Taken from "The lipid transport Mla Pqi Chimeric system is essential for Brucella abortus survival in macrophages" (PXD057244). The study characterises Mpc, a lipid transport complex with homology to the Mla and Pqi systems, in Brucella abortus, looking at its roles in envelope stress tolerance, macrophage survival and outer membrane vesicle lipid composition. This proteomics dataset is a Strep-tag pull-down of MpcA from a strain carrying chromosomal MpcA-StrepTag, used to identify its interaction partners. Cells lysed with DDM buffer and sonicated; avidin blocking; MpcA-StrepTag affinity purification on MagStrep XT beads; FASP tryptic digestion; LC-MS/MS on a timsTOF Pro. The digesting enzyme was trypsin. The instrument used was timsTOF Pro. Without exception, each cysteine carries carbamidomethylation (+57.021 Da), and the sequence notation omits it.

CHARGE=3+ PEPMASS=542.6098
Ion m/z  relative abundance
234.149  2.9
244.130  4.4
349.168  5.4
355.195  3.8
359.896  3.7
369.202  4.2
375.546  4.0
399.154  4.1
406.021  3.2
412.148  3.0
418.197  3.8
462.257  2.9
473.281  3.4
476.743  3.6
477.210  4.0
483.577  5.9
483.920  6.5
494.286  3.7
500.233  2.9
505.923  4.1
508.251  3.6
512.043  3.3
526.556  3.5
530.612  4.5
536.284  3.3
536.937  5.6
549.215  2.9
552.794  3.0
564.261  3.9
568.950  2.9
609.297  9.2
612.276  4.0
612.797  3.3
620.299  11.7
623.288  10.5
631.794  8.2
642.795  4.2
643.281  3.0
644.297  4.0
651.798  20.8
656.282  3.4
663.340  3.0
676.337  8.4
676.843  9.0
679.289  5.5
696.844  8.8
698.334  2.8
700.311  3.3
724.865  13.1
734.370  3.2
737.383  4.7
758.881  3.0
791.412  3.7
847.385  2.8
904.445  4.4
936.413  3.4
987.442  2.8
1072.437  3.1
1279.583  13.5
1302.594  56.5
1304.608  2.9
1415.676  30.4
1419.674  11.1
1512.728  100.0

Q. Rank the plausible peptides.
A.
* LPLGTEYDKM[Oxidation]IDSK: confident

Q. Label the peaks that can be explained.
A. y13 at 1512.728, y11 at 1302.594, y12 at 1415.676, y11++ at 651.798, y10++ at 623.288, y5 at 609.297, b12++ at 696.844, parent-NH3+++ at 536.937, y3 at 349.168, y6 at 737.383, int(DK) at 244.130, y11-H2O++ at 642.795, y6++ at 369.202, y9-NH3++ at 564.261, y7-NH3++ at 418.197, y8++ at 508.251, y11-NH3++ at 643.281, y2 at 234.149, y4 at 462.257

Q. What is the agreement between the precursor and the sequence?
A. Calculated m/z: 542.6079; error: +3.5 ppm.

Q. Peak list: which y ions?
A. y2, y3, y4, y5, y6, y8, y10, y11, y12 and y13.

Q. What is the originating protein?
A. Probable cytosol aminopeptidase (pepA, Q57E51), residues 414 to 427.